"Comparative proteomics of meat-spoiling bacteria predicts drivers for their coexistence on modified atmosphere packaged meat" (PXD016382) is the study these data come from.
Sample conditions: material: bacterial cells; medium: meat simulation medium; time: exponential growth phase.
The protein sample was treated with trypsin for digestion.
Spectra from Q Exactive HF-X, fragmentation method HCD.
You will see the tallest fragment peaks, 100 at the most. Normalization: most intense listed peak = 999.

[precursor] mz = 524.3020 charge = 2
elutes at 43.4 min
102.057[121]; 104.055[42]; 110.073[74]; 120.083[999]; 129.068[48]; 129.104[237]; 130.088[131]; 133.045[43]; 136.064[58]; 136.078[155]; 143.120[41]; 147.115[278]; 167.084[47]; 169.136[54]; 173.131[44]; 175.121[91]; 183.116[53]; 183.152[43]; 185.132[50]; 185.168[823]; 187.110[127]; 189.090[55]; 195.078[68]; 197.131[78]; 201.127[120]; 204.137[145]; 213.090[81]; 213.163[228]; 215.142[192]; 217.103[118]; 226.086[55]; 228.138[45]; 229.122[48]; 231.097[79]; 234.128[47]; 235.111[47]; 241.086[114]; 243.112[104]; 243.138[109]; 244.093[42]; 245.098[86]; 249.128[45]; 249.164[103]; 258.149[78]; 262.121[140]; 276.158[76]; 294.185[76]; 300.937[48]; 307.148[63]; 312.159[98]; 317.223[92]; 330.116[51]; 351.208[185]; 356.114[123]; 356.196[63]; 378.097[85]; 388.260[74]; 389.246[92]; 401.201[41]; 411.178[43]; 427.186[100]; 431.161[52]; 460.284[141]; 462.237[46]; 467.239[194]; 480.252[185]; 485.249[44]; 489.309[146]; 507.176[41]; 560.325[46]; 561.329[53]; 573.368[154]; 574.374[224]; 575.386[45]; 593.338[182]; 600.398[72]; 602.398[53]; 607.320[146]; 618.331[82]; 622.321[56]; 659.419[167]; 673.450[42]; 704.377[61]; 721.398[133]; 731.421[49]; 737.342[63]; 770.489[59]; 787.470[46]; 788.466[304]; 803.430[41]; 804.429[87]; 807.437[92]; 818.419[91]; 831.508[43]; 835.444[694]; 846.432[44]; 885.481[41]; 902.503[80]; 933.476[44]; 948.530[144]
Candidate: VLNQIEGFK
ID confidence: secure, 99%
Molecular formula: C48H78N12O14; Precursor error: +12.8 ppm; Measured neutral mass: 1046.589 Da; Order taken from the database: none
Marked peaks: 147.115 y1; 294.185 y2; 351.208 y3; 480.252 y4; 593.338 y5; 721.398 y6; 835.444 y7; 948.530 y8; 213.163 b2; 129.104 y1-H2O; 130.088 y1-NH3; 462.237 y4-H2O; 704.377 y6-NH3; 818.419 y7-NH3; 185.168 a2; 356.196 int(LNQ); 102.057 Imm-E; 120.083 Imm-F
Likely interfering peptide: FNEGLTALGK (2+, m/z 525.29): 204.137 y2; 262.121 b2; 317.223 y3; 388.260 y4; 489.309 y5; 602.398 y6; 659.419 y7; 788.466 y8; 902.503 y9